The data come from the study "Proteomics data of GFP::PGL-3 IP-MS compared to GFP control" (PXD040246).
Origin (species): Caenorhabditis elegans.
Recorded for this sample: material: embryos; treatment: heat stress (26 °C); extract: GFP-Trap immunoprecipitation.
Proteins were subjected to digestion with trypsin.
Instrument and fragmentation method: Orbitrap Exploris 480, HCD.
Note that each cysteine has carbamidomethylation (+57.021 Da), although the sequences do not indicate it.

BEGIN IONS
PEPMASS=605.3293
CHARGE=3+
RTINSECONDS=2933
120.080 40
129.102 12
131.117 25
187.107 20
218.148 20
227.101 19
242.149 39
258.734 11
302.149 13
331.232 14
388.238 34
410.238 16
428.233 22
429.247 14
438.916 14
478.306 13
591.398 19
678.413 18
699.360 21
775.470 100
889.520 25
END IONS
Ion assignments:
y2 218.15
y3 331.23
y4 478.31
y5 591.40
y6 678.41
y7 775.47
y7++ 388.24
y8 889.52
b2 242.15
b7 699.36
y1-H2O 129.10
b4-H2O 410.24
int SV 187.11
int PE 227.10
F immonium 120.08
Hits:
#1 IQSVVDGPENPSIFLAK (confidence 0.99)
Elemental formula: C82H132N20O26
Share of listed intensity explained: 80%
Source protein: TRansport of membrane to Cell Surface (trcs-2, Q22047)
Species: Caenorhabditis elegans
Observed mass: 1812.966 Da
Residues the ladder does not order: I1-Q2, S3-G7, P8-E9, A16-K17